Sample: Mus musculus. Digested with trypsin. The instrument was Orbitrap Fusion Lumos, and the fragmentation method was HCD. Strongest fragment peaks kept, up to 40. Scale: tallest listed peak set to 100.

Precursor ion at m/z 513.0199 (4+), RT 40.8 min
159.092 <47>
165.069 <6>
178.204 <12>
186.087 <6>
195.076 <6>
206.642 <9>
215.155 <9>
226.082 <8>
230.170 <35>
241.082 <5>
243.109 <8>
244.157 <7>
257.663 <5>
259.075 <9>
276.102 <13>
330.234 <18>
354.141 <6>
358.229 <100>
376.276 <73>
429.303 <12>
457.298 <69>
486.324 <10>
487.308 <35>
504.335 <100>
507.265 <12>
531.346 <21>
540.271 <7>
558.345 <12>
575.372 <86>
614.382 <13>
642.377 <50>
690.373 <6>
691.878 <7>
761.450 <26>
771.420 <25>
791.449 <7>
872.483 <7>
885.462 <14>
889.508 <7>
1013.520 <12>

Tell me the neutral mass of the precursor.
2048.050 Da = 4 × (m/z − 1.00728).

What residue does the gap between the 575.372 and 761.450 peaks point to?
The separation is 186.078, consistent with tryptophan (W) at residue mass 186.079.

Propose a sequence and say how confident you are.
(tmt)-QVGQENQM(ox)QWAQK(tmt)
Conf.: 0.99

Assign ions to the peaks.
  376.28 y1
  504.34 y2
  575.37 y3
  761.45 y4
  889.51 y5
  358.23 b1
  457.30 b2
  642.38 b4
  771.42 b5
  885.46 b6
  1013.52 b7
  487.31 y2-NH3
  244.16 y2-NH3++
  558.35 y3-NH3
  872.48 y5-NH3
  330.23 a1
  429.30 a2
  486.32 a3
  614.38 a4
  186.09 internal-GQ
  243.11 internal-NQ
  276.10 internal-QM(ox)
  159.09 imm(W)
  230.17 intact tag

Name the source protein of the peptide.
Maleylacetoacetate isomerase (Gstz1, Q9WVL0), residues 121 to 133.

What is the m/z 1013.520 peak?
mz=1013.520; ion=b7; description=the first 7 residues (QVGQENQ), charge 1+